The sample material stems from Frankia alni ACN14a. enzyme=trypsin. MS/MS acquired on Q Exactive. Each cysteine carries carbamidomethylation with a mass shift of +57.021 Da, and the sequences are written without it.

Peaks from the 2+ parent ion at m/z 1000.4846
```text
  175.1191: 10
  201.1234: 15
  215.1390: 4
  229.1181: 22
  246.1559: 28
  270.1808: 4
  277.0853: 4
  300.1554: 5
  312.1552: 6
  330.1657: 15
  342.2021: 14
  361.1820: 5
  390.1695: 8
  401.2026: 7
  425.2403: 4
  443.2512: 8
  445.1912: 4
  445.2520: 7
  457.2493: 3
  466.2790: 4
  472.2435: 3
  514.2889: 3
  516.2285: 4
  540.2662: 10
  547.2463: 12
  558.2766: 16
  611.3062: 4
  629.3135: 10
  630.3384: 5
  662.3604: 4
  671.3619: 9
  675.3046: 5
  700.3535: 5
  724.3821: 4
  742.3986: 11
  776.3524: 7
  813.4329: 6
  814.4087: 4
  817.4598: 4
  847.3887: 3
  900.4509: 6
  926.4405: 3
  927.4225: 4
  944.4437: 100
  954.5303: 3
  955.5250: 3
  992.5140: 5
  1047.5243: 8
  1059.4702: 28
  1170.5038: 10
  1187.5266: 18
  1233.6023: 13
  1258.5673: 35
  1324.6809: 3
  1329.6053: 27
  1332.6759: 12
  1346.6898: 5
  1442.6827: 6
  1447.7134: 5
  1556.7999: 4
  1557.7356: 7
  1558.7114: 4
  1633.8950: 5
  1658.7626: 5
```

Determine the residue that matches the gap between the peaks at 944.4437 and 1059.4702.
The gap amounts to 115.0265; the matching residue is aspartate (D) at residue mass 115.0269.

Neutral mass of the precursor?
First m/z − 1.00728, then × 2: 1998.955 Da.

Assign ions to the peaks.
175.12 -> y1 +R | 246.16 -> y2 +A | 361.18 -> y3 +D | 547.25 -> y5 +GE | 675.30 -> y6 +Q | 776.35 -> y7 +T | 847.39 -> y8 +A | 944.44 -> y9 +P | 1059.47 -> y10 +D | 1187.53 -> y11 +Q | 1258.57 -> y12 +A | 1329.61 -> y13 +A | 1442.68 -> y14 +L | 1658.76 -> y16 +TD | 229.12 -> b2 +DI | 342.20 -> b3 +I | 443.25 -> b4 +T | 558.28 -> b5 +D | 671.36 -> b6 +L | 742.40 -> b7 +A | 813.43 -> b8 +A | 926.44 -> y9-H2O | 927.42 -> y9-NH3 | 1170.50 -> y11-NH3 | 425.24 -> b4-H2O | 540.27 -> b5-H2O | 724.38 -> b7-H2O | 201.12 -> a2 | 215.14 -> internal IT | 300.16 -> internal DLA | 312.16 -> internal ITD-H2O | 330.17 -> internal ITD | 401.20 -> internal TDLA

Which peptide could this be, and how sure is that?
  DIITDLAAQDPATQGEDAR, 0.99
Probable co-eluting peptide: GVGPDQTIWFSENLGPQR [z=2] - 457.25 -> y4 | 900.45 -> y8 | 1047.52 -> y9 | 1233.60 -> y10 | 1346.69 -> y11